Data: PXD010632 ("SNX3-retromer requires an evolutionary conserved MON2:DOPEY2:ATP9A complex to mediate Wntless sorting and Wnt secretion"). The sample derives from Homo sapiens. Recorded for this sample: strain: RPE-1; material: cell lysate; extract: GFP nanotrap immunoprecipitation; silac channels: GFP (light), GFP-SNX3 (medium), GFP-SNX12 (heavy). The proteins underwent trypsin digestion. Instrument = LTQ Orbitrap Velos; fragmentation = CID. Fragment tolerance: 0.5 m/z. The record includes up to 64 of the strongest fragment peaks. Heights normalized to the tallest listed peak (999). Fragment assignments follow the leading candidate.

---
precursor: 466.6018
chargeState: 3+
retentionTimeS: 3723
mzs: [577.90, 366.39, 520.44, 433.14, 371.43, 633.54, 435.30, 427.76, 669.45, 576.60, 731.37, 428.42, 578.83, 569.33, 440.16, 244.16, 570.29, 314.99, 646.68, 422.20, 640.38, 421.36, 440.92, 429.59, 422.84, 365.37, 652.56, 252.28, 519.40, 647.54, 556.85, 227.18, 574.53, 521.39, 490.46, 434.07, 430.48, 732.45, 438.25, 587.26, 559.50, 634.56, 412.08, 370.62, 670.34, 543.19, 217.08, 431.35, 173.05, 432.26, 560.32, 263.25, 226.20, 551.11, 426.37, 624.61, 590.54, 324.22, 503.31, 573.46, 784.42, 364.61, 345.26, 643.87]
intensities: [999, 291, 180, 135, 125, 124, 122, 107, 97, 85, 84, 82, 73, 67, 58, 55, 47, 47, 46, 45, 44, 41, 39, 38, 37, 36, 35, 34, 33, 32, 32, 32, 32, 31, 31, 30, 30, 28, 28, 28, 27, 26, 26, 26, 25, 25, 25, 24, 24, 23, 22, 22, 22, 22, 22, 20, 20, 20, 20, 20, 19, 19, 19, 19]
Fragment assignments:
252.28,y2 +PK[Label:13C(6)15N(2)]
365.37,y3 +L
371.43,y6++ +IR[Label:13C(6)15N(4)]P
427.76,y7++ +I
520.44,y9++ +NA
577.90,y10++ +D
244.16,b2 +DQ
Proposed peptide: DQDNAIIR[Label:13C(6)15N(4)]PLPK[Label:13C(6)15N(2)] (prob. 0.98)
PTMs: a heavy SILAC label on R8 and a heavy SILAC label on K12; Theoretical neutral mass: 1396.7793 Da; Cleavages seen: 6 of 11; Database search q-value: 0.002; Protein match: DnaJ homolog subfamily C member 13 (DNAJC13, O75165); Position in protein: 1062-1073; Species: Homo sapiens; Measured neutral mass: 1396.784 Da